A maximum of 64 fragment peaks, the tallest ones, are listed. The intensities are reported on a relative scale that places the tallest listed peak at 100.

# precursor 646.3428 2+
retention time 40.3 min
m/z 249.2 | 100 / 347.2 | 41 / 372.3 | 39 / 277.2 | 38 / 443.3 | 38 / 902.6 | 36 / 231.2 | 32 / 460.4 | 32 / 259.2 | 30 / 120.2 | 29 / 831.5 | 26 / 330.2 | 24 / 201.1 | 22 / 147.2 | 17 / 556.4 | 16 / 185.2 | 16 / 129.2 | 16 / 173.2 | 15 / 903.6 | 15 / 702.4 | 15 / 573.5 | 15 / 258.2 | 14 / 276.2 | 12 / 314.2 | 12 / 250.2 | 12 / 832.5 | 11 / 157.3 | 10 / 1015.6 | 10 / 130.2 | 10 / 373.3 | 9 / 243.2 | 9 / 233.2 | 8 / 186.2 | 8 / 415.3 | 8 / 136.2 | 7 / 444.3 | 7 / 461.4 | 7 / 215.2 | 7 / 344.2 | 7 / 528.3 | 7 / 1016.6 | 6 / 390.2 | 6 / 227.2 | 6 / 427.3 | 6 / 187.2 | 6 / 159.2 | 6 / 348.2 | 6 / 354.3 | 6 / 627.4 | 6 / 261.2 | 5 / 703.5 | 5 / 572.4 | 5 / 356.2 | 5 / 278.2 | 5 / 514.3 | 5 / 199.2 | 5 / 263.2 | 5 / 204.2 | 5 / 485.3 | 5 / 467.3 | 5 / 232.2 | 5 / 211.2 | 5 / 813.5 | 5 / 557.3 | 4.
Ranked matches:
1) EFLAEEIIAEK | 99%
Theoretical neutral mass: 1290.6707 Da; Matched intensity: 67%; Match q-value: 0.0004; Cleavage: one end was not made by the enzyme; Order taken from the database: E1-F2
Fragment assignments:
m/z 249.2 | 100 (a(2)+) / 347.2 | 41 (y(3)+) / 372.3 | 39 (b(3)-H2O+) / 277.2 | 38 (b(2)+) / 443.3 | 38 (b(4)-H2O+) / 902.6 | 36 (y(8)+) / 231.2 | 32 (unknown) / 460.4 | 32 (y(4)+) / 259.2 | 30 (b(2)-H2O+ or y(2)-NH3+) / 120.2 | 29 (imm. F) / 831.5 | 26 (y(7)+) / 330.2 | 24 (y(3)-NH3+) / 201.1 | 22 (unknown) / 147.2 | 17 (y(1)+) / 556.4 | 16 (y(5)-NH3+) / 185.2 | 16 (unknown) / 129.2 | 16 (y(1)-H2O+) / 173.2 | 15 (unknown) / 903.6 | 15 (y(8)+ 13C) / 702.4 | 15 (y(6)+) / 573.5 | 15 (y(5)+) / 258.2 | 14 (y(2)-H2O+) / 276.2 | 12 (y(2)+) / 314.2 | 12 (unknown) / 250.2 | 12 (unknown) / 832.5 | 11 (b(7)+) / 157.3 | 10 (unknown) / 1015.6 | 10 (y(9)+) / 130.2 | 10 (unknown) / 373.3 | 9 (b(3)-H2O+ 13C) / 243.2 | 9 (unknown) / 233.2 | 8 (unknown) / 186.2 | 8 (unknown) / 415.3 | 8 (unknown) / 136.2 | 7 (unknown) / 444.3 | 7 (unknown) / 461.4 | 7 (unknown) / 215.2 | 7 (unknown) / 344.2 | 7 (unknown) / 528.3 | 7 (unknown) / 1016.6 | 6 (b(9)+) / 390.2 | 6 (b(3)+) / 227.2 | 6 (unknown) / 427.3 | 6 (unknown) / 187.2 | 6 (unknown) / 159.2 | 6 (unknown) / 348.2 | 6 (unknown) / 354.3 | 6 (unknown) / 627.4 | 6 (unknown) / 261.2 | 5 (unknown) / 703.5 | 5 (y(6)+ 13C) / 572.4 | 5 (b(5)-H2O+) / 356.2 | 5 (unknown) / 278.2 | 5 (unknown) / 514.3 | 5 (unknown) / 199.2 | 5 (unknown) / 263.2 | 5 (unknown) / 204.2 | 5 (unknown) / 485.3 | 5 (unknown) / 467.3 | 5 (unknown) / 232.2 | 5 (unknown) / 211.2 | 5 (unknown) / 813.5 | 5 (y(7)-H2O+) / 557.3 | 4 (y(5)-NH3+ 13C).

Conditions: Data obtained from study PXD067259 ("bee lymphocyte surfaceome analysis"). The sample comes from Apis mellifera. Conditions of this sample: material: hemocytes; extract: cell-surface tryptic shaving peptides. Digest: trypsin. Spectra were recorded on Orbitrap Exploris 240 using HCD fragmentation. Fragments were measured at unit resolution, so match them within 0.5 m/z.